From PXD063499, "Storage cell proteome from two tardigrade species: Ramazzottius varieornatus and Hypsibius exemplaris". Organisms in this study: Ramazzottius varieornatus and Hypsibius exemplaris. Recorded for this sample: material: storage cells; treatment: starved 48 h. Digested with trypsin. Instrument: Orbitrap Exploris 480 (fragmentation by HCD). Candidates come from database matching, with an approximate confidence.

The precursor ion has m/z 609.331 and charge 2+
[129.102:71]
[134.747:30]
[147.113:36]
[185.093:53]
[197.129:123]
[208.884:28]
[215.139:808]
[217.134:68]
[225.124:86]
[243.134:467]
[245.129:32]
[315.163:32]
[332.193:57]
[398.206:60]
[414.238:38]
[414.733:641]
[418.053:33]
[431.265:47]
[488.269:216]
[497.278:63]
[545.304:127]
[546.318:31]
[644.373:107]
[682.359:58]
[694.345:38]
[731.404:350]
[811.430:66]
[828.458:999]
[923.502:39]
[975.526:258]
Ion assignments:
828.458,y8
215.139,a2
414.733,y8 2+
243.134,b2
731.404,y7
975.526,y9
488.269,y9 2+
545.304,y5
644.373,y6
225.124,b2-H2O
129.102,y1-H2O
217.134,int FP-CO
811.430,y8-NH3
398.206,int PSVN
332.193,y3
185.093,int PS
431.265,y4
414.238,y4-NH3
147.113,y1
245.129,int FP
315.163,y3-NH3
Likeliest peptide: EIFPSVNVNAK, 99%
Formula: C55H88N14O17
Cleavages seen: 8 of 10
Source protein: Vitellogenin domain-containing protein (RvY_01091-1, A0A1D1UL60)
Position in protein: 2220-2230
Protein's organism: Ramazzottius varieornatus
Observed mass: 1216.647 Da